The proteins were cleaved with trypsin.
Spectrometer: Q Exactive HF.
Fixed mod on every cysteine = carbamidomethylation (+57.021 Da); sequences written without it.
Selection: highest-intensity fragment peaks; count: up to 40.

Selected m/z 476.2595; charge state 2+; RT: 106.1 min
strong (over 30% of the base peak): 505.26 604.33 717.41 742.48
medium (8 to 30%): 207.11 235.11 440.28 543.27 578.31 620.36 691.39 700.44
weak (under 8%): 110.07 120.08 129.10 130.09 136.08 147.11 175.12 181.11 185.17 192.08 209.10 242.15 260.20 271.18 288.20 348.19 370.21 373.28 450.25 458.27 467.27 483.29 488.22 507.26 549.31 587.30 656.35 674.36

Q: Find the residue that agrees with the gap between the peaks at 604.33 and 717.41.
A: The gap comes to 113.08. The residue that fits is leucine or isoleucine (L/I), residue mass 113.08.

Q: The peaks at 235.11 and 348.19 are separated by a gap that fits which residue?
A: The step is 113.08; leucine or isoleucine (L/I) has residue mass 113.08 and matches it.

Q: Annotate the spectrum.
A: 717.41 = y6, 604.33 = y5, 505.26 = y4, 207.11 = a2, 235.11 = b2, 175.12 = y1, 120.08 = imm F, 488.22 = y4-17, 348.19 = b3, 271.18 = y2-17, 587.30 = y5-17, 288.20 = y2

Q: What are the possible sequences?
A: SFLVGCLR
Confidence: 99%
Alternative assignments: none

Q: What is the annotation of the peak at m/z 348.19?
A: The peak at m/z 348.19 belongs to b3, i.e. the first 3 residues (SFL), charge 1+.